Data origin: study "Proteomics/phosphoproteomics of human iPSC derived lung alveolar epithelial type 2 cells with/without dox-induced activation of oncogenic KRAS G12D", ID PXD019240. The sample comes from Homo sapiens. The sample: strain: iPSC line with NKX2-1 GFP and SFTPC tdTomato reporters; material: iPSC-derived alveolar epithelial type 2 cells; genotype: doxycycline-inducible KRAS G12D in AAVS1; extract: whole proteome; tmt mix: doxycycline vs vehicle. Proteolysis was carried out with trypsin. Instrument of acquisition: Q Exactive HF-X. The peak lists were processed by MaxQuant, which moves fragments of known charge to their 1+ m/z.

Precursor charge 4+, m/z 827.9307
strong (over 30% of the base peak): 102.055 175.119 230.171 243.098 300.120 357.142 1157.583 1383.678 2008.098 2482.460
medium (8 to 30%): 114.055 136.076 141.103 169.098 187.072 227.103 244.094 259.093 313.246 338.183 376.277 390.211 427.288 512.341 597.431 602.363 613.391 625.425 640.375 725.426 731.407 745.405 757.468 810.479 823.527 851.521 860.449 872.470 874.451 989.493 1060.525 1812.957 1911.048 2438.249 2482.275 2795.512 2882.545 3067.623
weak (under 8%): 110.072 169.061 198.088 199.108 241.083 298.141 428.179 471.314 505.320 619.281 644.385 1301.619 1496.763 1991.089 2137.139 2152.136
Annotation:
  2008.098 y16
  230.171 tag ion
  1157.583 y10
  357.142 b4
  300.120 b3
  102.055 imm. E
  1383.678 y12
  175.119 y1
  243.098 b2
  512.341 internal PGK(tmt)
  625.425 internal PGK(tmt)L
  114.055 b1
  851.521 internal PGK(tmt)LPE
  602.363 y5
  860.449 y7
  1060.525 y9
  187.072 internal EG
  1911.048 y15
  989.493 y8
  731.407 y6
  244.094 internal EGG
  169.098 internal PA
  227.103 internal EP
  1812.957 b15
  872.470 b7
  141.103 internal PA-CO
  259.093 internal EE
  428.179 b5
  298.141 internal EPA
  199.108 internal EP-CO
  2152.136 b18
  1301.619 b12
  2137.139 y17
  241.083 internal EE-H2O
  1496.763 y13
  169.061 internal EG-H2O
Best hit: (ac)-AEGGASK(tmt)GGGEEPGK(tmt)LPEPAEEESQVLR, 0.99
Molecular formula: C135[13C]8H232N36[15N]2O51
Calculated mass: 3307.6938 Da
Bond coverage: 18 of 27
Protein match: Protein lin-28 homolog B (LIN28B, Q6ZN17)
Location: 2-29
Protein's organism: Homo sapiens
Measured neutral mass: 3307.694 Da
Residues the ladder does not order: S6-K7, G8-E11, G14-K15, P17-E18, S24-L27